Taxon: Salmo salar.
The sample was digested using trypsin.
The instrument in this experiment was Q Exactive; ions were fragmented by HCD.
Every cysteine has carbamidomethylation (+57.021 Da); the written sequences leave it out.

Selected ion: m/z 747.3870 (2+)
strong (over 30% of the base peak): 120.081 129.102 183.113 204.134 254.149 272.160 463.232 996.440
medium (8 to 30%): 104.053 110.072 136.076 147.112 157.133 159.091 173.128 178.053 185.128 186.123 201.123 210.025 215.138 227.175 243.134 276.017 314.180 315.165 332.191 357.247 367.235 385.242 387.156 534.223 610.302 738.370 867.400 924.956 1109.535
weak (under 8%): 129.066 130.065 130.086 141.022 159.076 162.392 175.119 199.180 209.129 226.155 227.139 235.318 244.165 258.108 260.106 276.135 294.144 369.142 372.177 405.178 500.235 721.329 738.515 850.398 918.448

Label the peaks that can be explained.
Imm-M at 104.05, Imm-F at 120.08, y1-H2O at 129.10, y1-NH3 at 130.09, y1 at 147.11, int AL-CO at 157.13, int SA at 159.08, a2 at 173.13, b2-H2O at 183.11, int AL at 185.13, y2-H2O at 186.12, int LL-CO at 199.18, b2 at 201.12, y2 at 204.13, int LE-CO at 215.14, int LL at 227.18, int LE at 243.13, a3 at 244.17, b3-H2O at 254.15, int EQ at 258.11, int MQ at 260.11, b3 at 272.16, int QF at 276.14, y3-H2O at 314.18, y3-NH3 at 315.17, y3 at 332.19, a4 at 357.25, b4-H2O at 367.24, int LEE at 372.18, b4 at 385.24, int EQF at 405.18, y4 at 463.23, int LEEQ at 500.24, y5 at 610.30, y6-NH3 at 721.33, y6 at 738.37, y7 at 867.40, y8 at 996.44, y9 at 1109.54

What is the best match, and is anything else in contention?
#1 ISALLEEQFMQGK (almost certain)

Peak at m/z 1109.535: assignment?
m/z 1109.535, ion y9, the last 9 residues (LEEQFMQGK), charge 1+.

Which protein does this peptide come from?
40S ribosomal protein S8 (LOC106596289, A0A1S3QSP3), residues 158 to 170.